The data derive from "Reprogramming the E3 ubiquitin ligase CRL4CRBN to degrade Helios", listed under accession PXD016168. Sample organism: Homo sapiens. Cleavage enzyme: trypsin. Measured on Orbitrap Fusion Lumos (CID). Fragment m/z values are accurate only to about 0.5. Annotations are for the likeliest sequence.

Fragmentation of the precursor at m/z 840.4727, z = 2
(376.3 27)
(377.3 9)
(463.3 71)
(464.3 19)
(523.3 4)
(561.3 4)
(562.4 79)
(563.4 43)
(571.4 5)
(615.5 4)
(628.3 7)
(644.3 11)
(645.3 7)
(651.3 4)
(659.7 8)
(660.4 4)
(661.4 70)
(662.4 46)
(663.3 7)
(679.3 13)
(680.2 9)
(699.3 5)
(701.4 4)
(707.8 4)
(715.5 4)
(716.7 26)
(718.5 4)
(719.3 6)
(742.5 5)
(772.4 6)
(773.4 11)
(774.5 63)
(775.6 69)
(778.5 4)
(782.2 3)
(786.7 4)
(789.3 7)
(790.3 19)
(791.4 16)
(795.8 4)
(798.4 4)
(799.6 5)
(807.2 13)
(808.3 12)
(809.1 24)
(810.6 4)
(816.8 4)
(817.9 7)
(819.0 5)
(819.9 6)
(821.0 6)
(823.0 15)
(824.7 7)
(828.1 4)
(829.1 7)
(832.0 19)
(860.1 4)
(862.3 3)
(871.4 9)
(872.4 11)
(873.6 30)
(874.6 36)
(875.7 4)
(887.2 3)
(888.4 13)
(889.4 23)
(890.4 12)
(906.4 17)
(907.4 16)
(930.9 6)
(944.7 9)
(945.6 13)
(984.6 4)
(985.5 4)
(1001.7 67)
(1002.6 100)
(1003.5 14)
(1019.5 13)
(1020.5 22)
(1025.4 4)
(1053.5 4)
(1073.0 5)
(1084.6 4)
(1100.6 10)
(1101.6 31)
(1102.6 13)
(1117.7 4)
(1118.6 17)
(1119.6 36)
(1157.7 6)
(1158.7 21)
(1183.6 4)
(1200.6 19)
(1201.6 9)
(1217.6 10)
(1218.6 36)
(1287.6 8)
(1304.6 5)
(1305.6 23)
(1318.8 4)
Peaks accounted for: 376.3: y1; 463.3: y2; 562.4: y3; 661.4: y4; 774.5: y5; 873.6: y6; 944.7: y7; 1001.7: y8; 1157.7: y10; 523.3: b4; 679.3: b6; 906.4: b9; 1019.5: b10; 1118.6: b11; 1217.6: b12; 1304.6: b13; 984.6: y8-17; 719.3: b7-17; 789.3: b8-18; 790.3: b8-17; 888.4: b9-18; 889.4: b9-17; 1101.6: b11-17; 1200.6: b12-17; 1287.6: b13-17; 651.3: a6; 1100.6: b11-18 or y9; 377.3: y1 iso1; 464.3: y2 iso1; 890.4: b9-17 iso1; 1102.6: b11-17 iso1; 1201.6: b12-17 iso1
Rank 1: TFNC(+57.02)GVGAVLVVSK(+229.16) [almost certain, 99%]
Modified residues: carbamidomethylation on C4 and a TMT 6/10/11-plex tag on K14 | Error: +1.7 ppm | Explained intensity: 45% | Cleavages seen: 9 of 13 | Protein: Trifunctional purine biosynthetic protein adenosine-3 (GART, P22102) | Protein's organism: Homo sapiens | Neutral mass: 1678.931 Da